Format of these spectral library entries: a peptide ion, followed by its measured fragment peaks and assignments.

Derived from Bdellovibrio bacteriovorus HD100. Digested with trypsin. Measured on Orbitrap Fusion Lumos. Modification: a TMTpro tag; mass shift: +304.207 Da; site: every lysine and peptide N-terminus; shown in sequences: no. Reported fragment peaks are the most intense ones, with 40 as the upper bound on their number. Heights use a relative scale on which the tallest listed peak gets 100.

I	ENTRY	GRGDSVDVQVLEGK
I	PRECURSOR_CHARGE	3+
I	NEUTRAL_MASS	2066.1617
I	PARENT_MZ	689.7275
                   #                   MZ    RelativeIntensity                  ion
===================================================================================
                   1               226.83                   11
                   2               305.21                    5            whole tag
                   3               323.22                    4
                   4               345.70                    9               b4(2+)
                   5               348.21                    4
                   6               388.29                    4
                   7               451.32                   12                   y1
                   8               496.26                   68               b7(2+)
                   9               508.34                   38                   y2
                  10               545.79                   15               b8(2+)
                  11               548.33                    4
                  12               554.31                    5
                  13               566.35                    6
                  14               576.33                   17
                  15               595.83                   19
                  16               609.82                  100               b9(2+)
                  17               637.38                   34                   y3
                  18               645.36                    7
                  19               659.36                   37              b10(2+)
                  20               715.90                   13              b11(2+)
                  21               750.47                   32                   y4
                  22               755.39                    6
                  23               780.42                    7              b12(2+)
                  24               831.38                    7
                  25               849.54                   10                   y5
                  26               945.01                    5
                  27               953.52                   11
                  28               954.02                   36
                  29               956.53                    5
                  30               974.48                    4               b7-NH3
                  31               991.51                   19                   b7
                  32              1058.51                    4
                  33              1076.66                    6                   y7
                  34              1090.58                    7                   b8
                  35              1218.64                   11                   b9
                  36              1223.73                    6
                  37              1289.72                    5                  a10
                  38              1317.71                    4                  b10
                  39              1746.89                    8
                  40              1747.92                    5
How sure: very high, 99%

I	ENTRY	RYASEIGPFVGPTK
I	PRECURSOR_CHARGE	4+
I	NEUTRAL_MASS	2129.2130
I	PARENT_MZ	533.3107
                   #                   MZ    RelativeIntensity                  ion
===================================================================================
                   1               155.08                    6          internal-GP
                   2               167.06                    8
                   3               217.13                    4
                   4               221.08                   17
                   5               225.04                   23
                   6               226.82                   14
                   7               239.09                   40
                   8               267.68                    6           y2-H2O(2+)
                   9               295.10                    6
                  10               299.06                   25
                  11               305.21                    6            whole tag
                  12               325.21                   20               y3(2+)
                  13               344.72                    5           y4-H2O(2+)
                  14               355.07                    4
                  15               369.12                    4
                  16               442.25                   10
                  17               451.32                   39                   y1
                  18               456.25                   30               b5(2+)
                  19               491.31                    3
                  20               498.79                   10
                  21               512.79                    8               b6(2+)
                  22               527.30                    6
                  23               540.80                    8
                  24               541.30                  100               b7(2+)
                  25               552.37                   42                   y2
                  26               562.35                   12
                  27               589.83                   37               b8(2+)
                  28               649.36                   63
                  29               649.42                   16                   y3
                  30               662.86                    5
                  31               663.36                   64               b9(2+)
                  32               698.90                    8
                  33               706.44                   15                   y4
                  34               712.89                    6              b10(2+)
                  35               741.41                    6              b11(2+)
                  36               911.49                    9                   b5
                  37              1081.59                   17                   b7
                  38              1137.59                    4
                  39              1297.72                    4                   a9
                  40              1325.72                    4                   b9
How sure: very high, 99%

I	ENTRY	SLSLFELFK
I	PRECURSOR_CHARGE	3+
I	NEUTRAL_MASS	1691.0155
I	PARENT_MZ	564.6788
                   #                   MZ    RelativeIntensity                  ion
===================================================================================
                   1               120.08                   62           F immonium
                   2               226.81                    5
                   3               226.83                   28
                   4               230.17                   12
                   5               233.16                    5       internal-LF-CO
                   6               249.12                    5       internal-FE-CO
                   7               251.15                    5
                   8               261.16                    4          internal-LF
                   9               277.12                   14          internal-FE
                  10               305.21                    9            whole tag
                  11               321.68                   13
                  12               323.23                    6
                  13               344.22                    4
                  14               364.23                    4
                  15               381.22                    4
                  16               388.29                    8
                  17               392.25                   11                   b1
                  18               395.21                   18
                  19               442.27                    5
                  20               450.32                    9
                  21               451.32                   84                   y1
                  22               505.33                   10                   b2
                  23               547.34                    9
                  24               548.34                   19
                  25               574.35                   25               b3-H2O
                  26               592.36                   55                   b3
                  27               598.39                   78                   y2
                  28               642.35                    4
                  29               655.88                    4
                  30               677.45                   10                   a4
                  31               687.44                   16               b4-H2O
                  32               704.44                    5
                  33               705.45                  100                   b4
                  34               711.47                   18                   y3
                  35               816.99                    5
                  36               824.52                    4                   a5
                  37               840.51                    6                   y4
                  38               852.51                   25                   b5
                  39               953.56                    3                   a6
                  40               981.56                   33                   b6
How sure: very high, 99%

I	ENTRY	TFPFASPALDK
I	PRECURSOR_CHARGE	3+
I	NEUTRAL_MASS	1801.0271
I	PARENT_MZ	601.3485
                   #                   MZ    RelativeIntensity                  ion
===================================================================================
                   1               120.08                   16           F immonium
                   2               141.10                   12       internal-PA-CO
                   3               169.10                   20          internal-PA
                   4               226.82                   20
                   5               230.17                    6
                   6               256.13                    6         internal-ASP
                   7               262.12                    7
                   8               282.18                    4         internal-PAL
                   9               305.21                   10            whole tag
                  10               325.69                   21
                  11               388.29                    5
                  12               392.25                    9
                  13               399.23                    4
                  14               406.26                   19                   b1
                  15               424.26                   12               y5(2+)
                  16               434.75                    5
                  17               451.32                   53                   y1
                  18               525.34                    7                   a2
                  19               534.36                   18
                  20               535.31                    6               b2-H2O
                  21               553.33                  100                   b2
                  22               566.35                   57                   y2
                  23               598.35                   18
                  24               618.34                   27
                  25               647.44                    9
                  26               664.40                    7
                  27               679.43                   40                   y3
                  28               689.42                    4
                  29               711.44                    5
                  30               717.41                   32
                  31               750.47                   21                   y4
                  32               769.46                    9                   a4
                  33               797.45                   29                   b4
                  34               840.49                    4                   a5
                  35               847.52                   17                   y5
                  36               864.47                    7
                  37               868.49                   16                   b5
                  38               937.51                   12               b6-H2O
                  39               955.52                   14                   b6
                  40               978.52                    9
How sure: very high, 99%